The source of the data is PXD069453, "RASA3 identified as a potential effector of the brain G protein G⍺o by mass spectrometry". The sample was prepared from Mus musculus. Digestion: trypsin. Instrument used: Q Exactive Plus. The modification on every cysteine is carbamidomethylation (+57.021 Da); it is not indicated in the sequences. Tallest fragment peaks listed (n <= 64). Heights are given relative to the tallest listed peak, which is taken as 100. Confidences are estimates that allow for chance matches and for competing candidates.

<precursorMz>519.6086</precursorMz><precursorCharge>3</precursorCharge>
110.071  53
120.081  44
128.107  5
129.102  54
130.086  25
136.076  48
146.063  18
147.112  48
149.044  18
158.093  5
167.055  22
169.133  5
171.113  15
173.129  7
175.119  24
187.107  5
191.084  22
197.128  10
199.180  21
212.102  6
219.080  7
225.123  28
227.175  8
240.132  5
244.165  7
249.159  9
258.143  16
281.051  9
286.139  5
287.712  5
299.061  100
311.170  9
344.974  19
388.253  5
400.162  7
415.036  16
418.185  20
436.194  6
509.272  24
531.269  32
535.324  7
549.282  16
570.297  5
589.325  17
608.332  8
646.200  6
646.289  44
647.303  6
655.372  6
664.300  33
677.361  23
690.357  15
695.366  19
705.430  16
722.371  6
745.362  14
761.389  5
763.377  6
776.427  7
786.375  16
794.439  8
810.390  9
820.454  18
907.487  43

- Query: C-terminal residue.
  It is arginine (R).

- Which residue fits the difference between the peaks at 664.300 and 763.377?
  The residue matching the gap of 99.077 is valine (V), residue mass 99.068.

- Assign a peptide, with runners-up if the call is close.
  VPTPNVSVVDLTCR (0.99)

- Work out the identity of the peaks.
  175.12 (y1) | 436.19 (y3) | 549.28 (y4) | 664.30 (y5) | 763.38 (y6) | 197.13 (b2) | 509.27 (b5) | 608.33 (b6) | 695.37 (b7) | 794.44 (b8) | 158.09 (y1-NH3) | 418.19 (y3-H2O) | 531.27 (y4-H2O) | 646.29 (y5-H2O) | 745.36 (y6-H2O) | 677.36 (b7-H2O) | 776.43 (b8-H2O) | 169.13 (a2) | 311.17 (int PNV)